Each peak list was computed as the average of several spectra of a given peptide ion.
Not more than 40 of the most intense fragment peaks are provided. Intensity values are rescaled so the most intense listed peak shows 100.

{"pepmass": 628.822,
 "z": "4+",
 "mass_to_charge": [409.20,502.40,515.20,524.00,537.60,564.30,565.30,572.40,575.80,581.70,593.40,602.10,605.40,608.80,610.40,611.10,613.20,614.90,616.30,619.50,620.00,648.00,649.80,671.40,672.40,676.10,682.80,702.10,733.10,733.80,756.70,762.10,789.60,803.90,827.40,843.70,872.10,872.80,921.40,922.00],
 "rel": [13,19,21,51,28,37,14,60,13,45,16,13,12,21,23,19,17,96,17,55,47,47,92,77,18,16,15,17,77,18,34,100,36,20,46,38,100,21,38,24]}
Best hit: HMLTGGSNIRPEATGYGVVYYVK [99%]
Mods: none
Calculated mass: 2511.2580 Da
Species: Schizosaccharomyces pombe
Residues whose order the peaks leave open: H1-A13
Fragment matches: 409.20 y3, 572.40 y4, 671.40 y5, 827.40 y7, 682.80 b13++, 733.80 b14++, 762.10 b15++, 843.70 b16++, 872.10 b17++, 921.40 b18++, 614.90 b18+++, 756.70 b21+++, 789.60 b22+++, 610.40 y11++ or y16+++, 672.40 y5 isotope

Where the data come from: This one is from Schizosaccharomyces pombe. Fragmentation used: CID. Fragments were measured at unit resolution, so match them within 0.5 m/z.